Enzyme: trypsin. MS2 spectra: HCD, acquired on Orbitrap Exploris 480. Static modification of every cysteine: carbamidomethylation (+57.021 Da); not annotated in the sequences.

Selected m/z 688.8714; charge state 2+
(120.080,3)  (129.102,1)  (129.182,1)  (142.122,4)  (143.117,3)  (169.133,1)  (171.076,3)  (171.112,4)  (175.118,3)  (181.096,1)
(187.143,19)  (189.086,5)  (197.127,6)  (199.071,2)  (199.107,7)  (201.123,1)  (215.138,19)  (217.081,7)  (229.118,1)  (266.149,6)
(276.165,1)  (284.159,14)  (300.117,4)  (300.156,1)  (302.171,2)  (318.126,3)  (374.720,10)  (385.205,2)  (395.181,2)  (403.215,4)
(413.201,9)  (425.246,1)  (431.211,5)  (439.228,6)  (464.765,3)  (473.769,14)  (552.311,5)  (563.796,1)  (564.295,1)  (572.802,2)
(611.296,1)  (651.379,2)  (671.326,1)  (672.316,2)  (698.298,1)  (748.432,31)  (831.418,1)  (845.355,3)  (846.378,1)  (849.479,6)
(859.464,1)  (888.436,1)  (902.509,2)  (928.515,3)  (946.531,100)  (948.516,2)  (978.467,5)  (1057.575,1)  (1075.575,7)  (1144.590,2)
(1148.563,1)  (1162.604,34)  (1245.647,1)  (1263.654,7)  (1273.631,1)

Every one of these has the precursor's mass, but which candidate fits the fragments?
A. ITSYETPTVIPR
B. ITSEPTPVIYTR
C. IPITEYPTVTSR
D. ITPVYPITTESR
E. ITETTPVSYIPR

ITSEPTPVIYTR, candidate B.

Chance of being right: 0.99
Ion assignments: 946.531 = y_8; 1162.604 = y_10; 748.432 = y_6; 215.138 = b_2; 187.143 = a_2; 473.769 = y_8^2; 284.159 = b_3-H2O; 374.720 = y_6^2; 413.201 = b_4-H2O; 1263.654 = y_11; 1075.575 = y_9; 199.107 = internal-PT; 217.081 = internal-SE; 197.127 = b_2-H2O; 439.228 = y_3; 849.479 = y_7; 552.311 = y_4; 431.211 = b_4; 189.086 = internal-TS; 300.117 = internal-TSE-H2O; 171.112 = internal-PT-CO; 403.215 = a_4; 318.126 = internal-TSE; 171.076 = internal-TS-H2O; 175.118 = y_1; 464.765 = y_8-H2O^2; 928.515 = y_8-H2O; 199.071 = internal-SE-H2O; 1144.590 = y_10-H2O; 302.171 = b_3; 572.802 = y_10-H2O^2; 651.379 = y_5; 611.296 = b_6-H2O; 276.165 = y_2; 425.246 = y_7^2; 181.096 = internal-PT-H2O; 1245.647 = y_11-H2O